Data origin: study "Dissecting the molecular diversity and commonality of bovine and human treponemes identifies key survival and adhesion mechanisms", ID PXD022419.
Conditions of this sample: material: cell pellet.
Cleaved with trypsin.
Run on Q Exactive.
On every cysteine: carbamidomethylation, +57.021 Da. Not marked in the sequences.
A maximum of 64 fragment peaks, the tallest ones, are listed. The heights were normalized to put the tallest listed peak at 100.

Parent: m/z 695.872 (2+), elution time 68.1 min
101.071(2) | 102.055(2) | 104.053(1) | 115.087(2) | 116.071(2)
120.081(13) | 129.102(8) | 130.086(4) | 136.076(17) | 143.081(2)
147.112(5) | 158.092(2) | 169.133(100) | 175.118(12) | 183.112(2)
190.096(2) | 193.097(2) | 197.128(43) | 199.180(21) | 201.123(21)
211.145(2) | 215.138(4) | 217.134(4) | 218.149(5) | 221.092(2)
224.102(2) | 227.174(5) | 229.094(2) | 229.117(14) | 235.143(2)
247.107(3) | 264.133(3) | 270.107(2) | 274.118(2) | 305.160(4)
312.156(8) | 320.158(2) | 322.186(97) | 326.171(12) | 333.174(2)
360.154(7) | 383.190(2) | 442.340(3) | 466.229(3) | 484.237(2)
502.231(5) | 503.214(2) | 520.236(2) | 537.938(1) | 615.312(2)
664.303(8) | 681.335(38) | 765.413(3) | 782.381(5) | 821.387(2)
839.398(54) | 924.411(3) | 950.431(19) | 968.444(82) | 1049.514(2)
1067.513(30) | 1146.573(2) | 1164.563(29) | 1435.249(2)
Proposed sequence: LLPVEGTPFDFR (prob. 0.99)
Elemental formula: C66H99N15O18
Calculated monoisotopic mass: 1389.7293 Da
Share of listed intensity explained: 84%
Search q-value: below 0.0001
From protein: Aldose 1-epimerase (HMPREF9195_00220, A0AA87NNG7)
Residues: 224-235
Neutral mass: 1389.729 Da
Annotated peaks: imm. E (102.06), imm. F (120.08), y1-17 (158.09), internal PV-28 (169.13), y1 (175.12), internal PV (197.13), a2 (199.18), internal VE-28 (201.12), internal LP (211.15), b2 (227.17), internal VE (229.12), y2-17 (305.16), y2 (322.19), internal PVE (326.17), internal PFD (360.15), internal PVEG (383.19), internal PVEGT (484.24), y5-17 (664.30), y5 (681.34), y6 (782.38), y7-18 (821.39), y7 (839.40), y8-18 (950.43), y8 (968.44), y9 (1067.51), y10 (1164.56)